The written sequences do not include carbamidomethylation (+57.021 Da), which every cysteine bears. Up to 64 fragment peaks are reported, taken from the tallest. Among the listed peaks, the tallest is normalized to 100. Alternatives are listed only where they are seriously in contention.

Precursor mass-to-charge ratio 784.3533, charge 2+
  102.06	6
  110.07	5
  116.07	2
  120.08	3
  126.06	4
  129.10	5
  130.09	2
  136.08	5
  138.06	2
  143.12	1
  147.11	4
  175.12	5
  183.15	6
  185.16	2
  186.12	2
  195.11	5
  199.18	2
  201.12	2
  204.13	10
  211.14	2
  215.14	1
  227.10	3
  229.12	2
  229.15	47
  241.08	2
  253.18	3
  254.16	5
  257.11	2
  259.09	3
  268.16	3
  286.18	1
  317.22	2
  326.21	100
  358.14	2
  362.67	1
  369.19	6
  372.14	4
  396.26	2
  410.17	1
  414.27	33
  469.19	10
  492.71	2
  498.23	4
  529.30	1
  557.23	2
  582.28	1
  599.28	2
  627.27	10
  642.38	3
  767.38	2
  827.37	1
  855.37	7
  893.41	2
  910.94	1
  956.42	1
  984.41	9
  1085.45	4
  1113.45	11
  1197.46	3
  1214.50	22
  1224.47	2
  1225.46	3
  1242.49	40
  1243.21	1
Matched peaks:
229.15  y2 +PL
326.21  y3 +P
254.16  b2 +RP
369.19  b3 +D
498.23  b4 +E
627.27  b5 +E
362.67  b6^2 +P
855.37  b7 +M
984.41  b8 +E
492.71  b8^2
1113.45  b9 +E
557.23  b9^2
1242.49  b10 +E
211.14  y2-H2O
1224.47  b10-H2O
1225.46  b10-NH3
599.28  a5
827.37  a7
956.42  a8
1085.45  a9
1214.50  a10
195.11  int(PP)
227.10  int(EP)
241.08  int(EE-H2O)
259.09  int(EE)
358.14  int(EPM)
102.06  imm(E)
Shortlist:
#1 RPDEEPMEEEPPL	0.99
Modifications: none; Chemical formula: C66H102N16O26S; Calculated mass: 1566.6872 Da; Error: +3.1 ppm; Matched intensity: 68%; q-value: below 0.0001; Neutral mass: 1566.692 Da

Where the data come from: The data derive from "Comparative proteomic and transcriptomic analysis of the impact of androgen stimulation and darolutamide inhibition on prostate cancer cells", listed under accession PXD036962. The biological material was derived from Homo sapiens. The sample: strain: VCaP; material: prostate cancer cell line. Peptides were generated by digestion with trypsin. The fragmentation method was HCD, and the measurements were made on Q Exactive Plus.